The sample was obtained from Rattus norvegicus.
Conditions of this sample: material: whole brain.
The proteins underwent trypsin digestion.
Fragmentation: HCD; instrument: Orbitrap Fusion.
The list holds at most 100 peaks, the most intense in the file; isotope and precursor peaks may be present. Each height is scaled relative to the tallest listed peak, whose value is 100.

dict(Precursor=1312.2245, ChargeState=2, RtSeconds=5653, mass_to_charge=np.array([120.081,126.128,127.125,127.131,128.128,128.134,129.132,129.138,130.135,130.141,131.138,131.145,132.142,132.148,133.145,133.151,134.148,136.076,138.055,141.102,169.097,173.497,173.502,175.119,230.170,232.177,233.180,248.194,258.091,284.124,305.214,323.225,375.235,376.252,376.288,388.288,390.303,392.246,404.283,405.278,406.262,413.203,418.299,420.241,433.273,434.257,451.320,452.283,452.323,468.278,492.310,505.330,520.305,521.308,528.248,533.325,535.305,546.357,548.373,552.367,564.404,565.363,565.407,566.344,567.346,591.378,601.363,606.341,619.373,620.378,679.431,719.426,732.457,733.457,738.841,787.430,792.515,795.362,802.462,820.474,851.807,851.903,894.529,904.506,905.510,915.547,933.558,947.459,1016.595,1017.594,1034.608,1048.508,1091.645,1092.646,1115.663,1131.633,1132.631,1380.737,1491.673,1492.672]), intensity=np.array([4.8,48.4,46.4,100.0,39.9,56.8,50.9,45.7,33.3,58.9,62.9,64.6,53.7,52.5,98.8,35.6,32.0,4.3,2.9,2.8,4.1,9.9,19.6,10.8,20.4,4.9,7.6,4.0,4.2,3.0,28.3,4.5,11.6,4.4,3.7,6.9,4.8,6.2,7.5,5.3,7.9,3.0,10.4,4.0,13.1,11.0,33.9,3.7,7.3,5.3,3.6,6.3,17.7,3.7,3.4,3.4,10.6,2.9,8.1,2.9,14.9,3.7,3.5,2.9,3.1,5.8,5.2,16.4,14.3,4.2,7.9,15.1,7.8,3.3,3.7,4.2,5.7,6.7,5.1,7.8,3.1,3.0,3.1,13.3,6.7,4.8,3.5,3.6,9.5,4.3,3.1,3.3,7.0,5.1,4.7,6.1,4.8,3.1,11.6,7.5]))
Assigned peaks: 451.320 y1, 564.404 y2, 679.431 y3, 792.515 y4, 1091.645 y7, 433.273 b1, 520.305 b2, 619.373 b3, 732.457 b4, 904.506 b6, 1131.633 b8, 601.363 b3-H2O, 405.278 a1, 492.310 a2, 591.378 a3, 528.248 int PAMLD, 305.214 intact tag, 126.128 tag reporter, 127.125 tag reporter, 127.131 tag reporter, 128.128 tag reporter, 128.134 tag reporter, 129.132 tag reporter, 129.138 tag reporter, 130.135 tag reporter, 130.141 tag reporter, 131.138 tag reporter, 131.145 tag reporter, 132.142 tag reporter, 132.148 tag reporter, 133.145 tag reporter, 133.151 tag reporter, 134.148 tag reporter, 452.323 y1 isotope, 521.308 b2 isotope, 565.407 y2 isotope, 620.378 b3 isotope, 733.457 b4 isotope, 905.510 b6 isotope, 1092.646 y7 isotope, 1132.631 b8 isotope
Proposed peptide: [TMTpro]-QSVIGDINIGAC[Carbamidomethyl]PAMLDLK[TMTpro]
ID confidence: 99%
Runners-up: none found
Modified residues: a TMTpro tag on the N-terminus, carbamidomethylation on C12 and a TMTpro tag on K19; Elemental formula: C102[13C]14H197N25[15N]4O34S2; Calculated monoisotopic mass: 2622.4370 Da; Error: -1.0 ppm; Share of listed intensity explained: 75%; Cleavages seen: 11 of 18; Protein match: Acyl-CoA binding domain containing 7 (Acbd7, A0ABK0LD72); Position in protein: 35-53; Taxon: Rattus norvegicus; Observed mass: 2622.434 Da; Residues whose order the peaks leave open: G5-D6, I7-N8, I9-C12, P13-M15